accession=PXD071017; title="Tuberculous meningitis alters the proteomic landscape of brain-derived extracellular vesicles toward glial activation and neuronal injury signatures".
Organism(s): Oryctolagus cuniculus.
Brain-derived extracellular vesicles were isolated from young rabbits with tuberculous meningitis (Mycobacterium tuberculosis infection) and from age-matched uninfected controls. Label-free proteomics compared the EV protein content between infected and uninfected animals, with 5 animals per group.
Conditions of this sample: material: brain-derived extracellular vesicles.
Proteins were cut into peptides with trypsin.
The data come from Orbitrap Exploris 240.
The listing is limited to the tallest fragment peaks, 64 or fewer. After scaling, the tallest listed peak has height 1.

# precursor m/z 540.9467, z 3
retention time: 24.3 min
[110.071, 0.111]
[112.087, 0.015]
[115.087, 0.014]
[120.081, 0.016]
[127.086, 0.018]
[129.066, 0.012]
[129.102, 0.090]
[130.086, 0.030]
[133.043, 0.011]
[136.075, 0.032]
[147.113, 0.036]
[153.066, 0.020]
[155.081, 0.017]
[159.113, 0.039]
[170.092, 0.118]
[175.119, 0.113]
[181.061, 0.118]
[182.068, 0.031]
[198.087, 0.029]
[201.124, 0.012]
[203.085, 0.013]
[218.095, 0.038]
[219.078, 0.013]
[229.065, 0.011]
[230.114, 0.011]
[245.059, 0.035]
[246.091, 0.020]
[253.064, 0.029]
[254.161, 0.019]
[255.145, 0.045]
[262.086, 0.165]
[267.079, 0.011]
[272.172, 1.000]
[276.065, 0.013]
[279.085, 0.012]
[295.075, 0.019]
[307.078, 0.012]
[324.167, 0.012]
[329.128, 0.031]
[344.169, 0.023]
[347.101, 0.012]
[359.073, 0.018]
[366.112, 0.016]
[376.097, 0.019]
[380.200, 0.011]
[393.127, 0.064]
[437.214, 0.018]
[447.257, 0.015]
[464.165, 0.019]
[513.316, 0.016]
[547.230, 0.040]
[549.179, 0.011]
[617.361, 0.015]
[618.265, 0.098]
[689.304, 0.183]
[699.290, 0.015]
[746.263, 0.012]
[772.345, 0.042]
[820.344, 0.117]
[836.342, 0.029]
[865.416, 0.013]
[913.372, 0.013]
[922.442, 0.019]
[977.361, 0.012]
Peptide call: SVHQLGHNMAVTQAK
ID confidence: 90%
Mods: none | Calculated monoisotopic mass: 1619.8202 Da | Share of listed intensity explained: 12% | Taxon: Oryctolagus cuniculus | Precursor neutral mass: 1619.818 Da
Marked peaks:
[110.071, 0.111] [imm. H]
[112.087, 0.015] [?]
[115.087, 0.014] [?]
[120.081, 0.016] [?]
[127.086, 0.018] [?]
[129.066, 0.012] [?]
[129.102, 0.090] [y1-H2O]
[130.086, 0.030] [y1-NH3]
[133.043, 0.011] [?]
[136.075, 0.032] [?]
[147.113, 0.036] [y1]
[153.066, 0.020] [?]
[155.081, 0.017] [?]
[159.113, 0.039] [a2]
[170.092, 0.118] [?]
[175.119, 0.113] [?]
[181.061, 0.118] [?]
[182.068, 0.031] [?]
[198.087, 0.029] [?]
[201.124, 0.012] [y2-NH3]
[203.085, 0.013] [?]
[218.095, 0.038] [?]
[219.078, 0.013] [?]
[229.065, 0.011] [?]
[230.114, 0.011] [?]
[245.059, 0.035] [?]
[246.091, 0.020] [?]
[253.064, 0.029] [?]
[254.161, 0.019] [?]
[255.145, 0.045] [?]
[262.086, 0.165] [?]
[267.079, 0.011] [?]
[272.172, 1.000] [?]
[276.065, 0.013] [?]
[279.085, 0.012] [?]
[295.075, 0.019] [?]
[307.078, 0.012] [?]
[324.167, 0.012] [b3]
[329.128, 0.031] [?]
[344.169, 0.023] [?]
[347.101, 0.012] [?]
[359.073, 0.018] [?]
[366.112, 0.016] [?]
[376.097, 0.019] [?]
[380.200, 0.011] [b7²⁺]
[393.127, 0.064] [?]
[437.214, 0.018] [?]
[447.257, 0.015] [y4]
[464.165, 0.019] [?]
[513.316, 0.016] [?]
[547.230, 0.040] [?]
[549.179, 0.011] [?]
[617.361, 0.015] [y6]
[618.265, 0.098] [?]
[689.304, 0.183] [?]
[699.290, 0.015] [?]
[746.263, 0.012] [?]
[772.345, 0.042] [?]
[820.344, 0.117] [?]
[836.342, 0.029] [?]
[865.416, 0.013] [?]
[913.372, 0.013] [?]
[922.442, 0.019] [?]
[977.361, 0.012] [?]
Looks chimeric with: NM[Oxidation]MAAC[Carbamidomethyl]DPR (2+, m/z 541.21): y1 175.119, b2 262.086, y2 272.172, b3 393.127, b4 464.165, y4 547.230, y5 618.265, y6 689.304, y7 820.344